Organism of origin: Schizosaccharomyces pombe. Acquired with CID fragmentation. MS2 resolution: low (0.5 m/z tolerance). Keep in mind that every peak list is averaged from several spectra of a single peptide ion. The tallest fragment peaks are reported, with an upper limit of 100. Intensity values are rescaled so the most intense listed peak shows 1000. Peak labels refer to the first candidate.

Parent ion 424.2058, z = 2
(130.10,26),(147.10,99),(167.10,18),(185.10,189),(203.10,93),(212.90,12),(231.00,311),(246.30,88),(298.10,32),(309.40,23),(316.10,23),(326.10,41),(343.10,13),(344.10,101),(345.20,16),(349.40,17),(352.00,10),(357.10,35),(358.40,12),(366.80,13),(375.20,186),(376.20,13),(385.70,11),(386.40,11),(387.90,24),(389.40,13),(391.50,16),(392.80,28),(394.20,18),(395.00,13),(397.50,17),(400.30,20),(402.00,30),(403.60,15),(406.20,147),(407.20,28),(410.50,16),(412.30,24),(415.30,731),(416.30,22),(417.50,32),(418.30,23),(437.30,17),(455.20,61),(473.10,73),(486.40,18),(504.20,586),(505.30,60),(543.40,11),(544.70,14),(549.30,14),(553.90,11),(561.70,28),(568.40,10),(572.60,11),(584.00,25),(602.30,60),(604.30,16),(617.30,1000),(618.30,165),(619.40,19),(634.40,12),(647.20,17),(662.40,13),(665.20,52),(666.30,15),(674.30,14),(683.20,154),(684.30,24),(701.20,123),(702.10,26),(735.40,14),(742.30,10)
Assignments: 147.10 y1 | 246.30 y2 | 375.20 y3 | 504.20 y4 | 617.30 y5 | 231.00 b2 | 344.10 b3 | 473.10 b4 | 602.30 b5 | 701.20 b6 | 130.10 y1-NH3 | 357.10 y3-H2O | 326.10 b3-H2O | 455.20 b4-H2O | 683.20 b6-H2O | 203.10 a2 | 316.10 a3 | 415.30 prec-H2O++ | 376.20 y3 M+1 | 505.30 y4 M+1 | 618.30 y5 M+1 | 684.30 b6-H2O M+1 | 702.10 b6 M+1
Assignment: DDLEEVK - 0.99
Bonds covered: 5 of 6
Protein match: Zinc-regulated transporter 1 (zrt1, O94639)
Species: Schizosaccharomyces pombe
Order taken from the database: none